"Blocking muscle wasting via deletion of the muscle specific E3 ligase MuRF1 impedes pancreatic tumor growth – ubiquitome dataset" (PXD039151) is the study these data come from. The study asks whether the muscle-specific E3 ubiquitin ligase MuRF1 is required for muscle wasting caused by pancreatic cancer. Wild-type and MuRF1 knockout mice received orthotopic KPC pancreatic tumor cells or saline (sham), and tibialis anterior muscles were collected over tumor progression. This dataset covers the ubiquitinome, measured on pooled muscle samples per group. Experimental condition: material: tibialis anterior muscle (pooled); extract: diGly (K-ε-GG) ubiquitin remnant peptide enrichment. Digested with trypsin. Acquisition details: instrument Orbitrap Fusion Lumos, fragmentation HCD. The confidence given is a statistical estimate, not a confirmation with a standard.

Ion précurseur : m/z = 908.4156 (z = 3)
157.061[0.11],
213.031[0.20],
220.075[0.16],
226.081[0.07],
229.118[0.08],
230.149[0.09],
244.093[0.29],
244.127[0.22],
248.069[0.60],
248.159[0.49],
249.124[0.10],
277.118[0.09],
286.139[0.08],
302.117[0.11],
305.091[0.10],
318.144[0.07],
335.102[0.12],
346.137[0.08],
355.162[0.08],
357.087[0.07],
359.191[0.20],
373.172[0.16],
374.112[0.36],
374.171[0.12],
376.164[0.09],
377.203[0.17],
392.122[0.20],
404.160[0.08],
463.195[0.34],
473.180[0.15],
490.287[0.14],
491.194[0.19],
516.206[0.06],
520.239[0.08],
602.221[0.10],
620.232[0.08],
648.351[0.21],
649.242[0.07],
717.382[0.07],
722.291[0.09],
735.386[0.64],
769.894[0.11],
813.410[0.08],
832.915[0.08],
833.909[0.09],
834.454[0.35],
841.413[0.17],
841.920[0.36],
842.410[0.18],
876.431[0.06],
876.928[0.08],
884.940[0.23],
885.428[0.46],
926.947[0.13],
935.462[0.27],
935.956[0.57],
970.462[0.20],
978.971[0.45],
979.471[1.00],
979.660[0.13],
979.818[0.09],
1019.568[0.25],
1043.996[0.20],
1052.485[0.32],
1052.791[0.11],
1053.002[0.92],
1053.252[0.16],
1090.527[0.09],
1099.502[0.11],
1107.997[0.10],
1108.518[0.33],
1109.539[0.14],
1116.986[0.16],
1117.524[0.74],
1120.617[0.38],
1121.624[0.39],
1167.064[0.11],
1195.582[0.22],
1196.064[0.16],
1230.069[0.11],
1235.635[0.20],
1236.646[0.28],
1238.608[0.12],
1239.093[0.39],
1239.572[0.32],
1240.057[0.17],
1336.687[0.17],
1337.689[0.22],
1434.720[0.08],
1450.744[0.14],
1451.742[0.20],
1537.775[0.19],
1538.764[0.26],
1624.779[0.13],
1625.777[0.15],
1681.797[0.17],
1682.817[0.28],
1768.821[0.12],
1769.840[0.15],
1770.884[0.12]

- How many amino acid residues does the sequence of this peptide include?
  Number of residues: 27.

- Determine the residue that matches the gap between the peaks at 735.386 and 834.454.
  Difference 99.068, in line with valine (V) (residue mass 99.068).

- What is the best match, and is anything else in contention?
  SC[Carbamidomethyl]SGVEFSTSGSSNTDTGKVSGTLETK (99%)

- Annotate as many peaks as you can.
  220.08 is a2, 229.12 is VE internal, 230.15 is y2-H2O, 244.13 is SGV internal, 248.07 is b2, 248.16 is y2, 249.12 is EF-CO internal, 277.12 is EF internal, 286.14 is GVE internal, 305.09 is C[Carbamidomethyl]SG internal, 335.10 is b3, 346.14 is GSSN internal, 359.19 is y3-H2O, 373.17 is SGVE internal, 374.11 is b4-H2O, 377.20 is y3, 392.12 is b4, 404.16 is C[Carbamidomethyl]SGV internal, 463.20 is a5, 473.18 is b5-H2O, 490.29 is y4, 491.19 is b5, 602.22 is b6-H2O, 620.23 is b6, 648.35 is y6, 717.38 is y7-H2O, 735.39 is y7, 832.92 is y17-NH3^2+, 834.45 is y8, 841.41 is y17^2+, 876.43 is y18-NH3^2+, 876.93 is y18-NH3^2+ 13C, 884.94 is y18^2+, 926.95 is y19-NH3^2+, 935.46 is y19^2+, 935.96 is y19^2+ 13C, 970.46 is y20-NH3^2+, 978.97 is y20^2+, 979.47 is y20^2+ 13C, 1019.57 is y10, 1044.00 is y21-NH3^2+, 1052.49 is y21^2+, 1108.52 is y22-NH3^2+, 1120.62 is y11, 1121.62 is y11 13C, 1230.07 is y25-NH3^2+, 1235.64 is y12, 1236.65 is y12 13C, 1238.61 is y25^2+, 1336.69 is y13, 1337.69 is y13 13C, 1450.74 is y14, 1451.74 is y14 13C, 1537.78 is y15, 1624.78 is y16, 1625.78 is y16 13C, 1681.80 is y17, 1768.82 is y18

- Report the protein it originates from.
  Non-selective voltage-gated ion channel VDAC2 (Vdac2, Q60930), residues 47 to 73.

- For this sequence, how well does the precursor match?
  The calculated m/z is 908.4153, so the error is +0.4 ppm.

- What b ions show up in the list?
  b2, b3, b4, b5 and b6.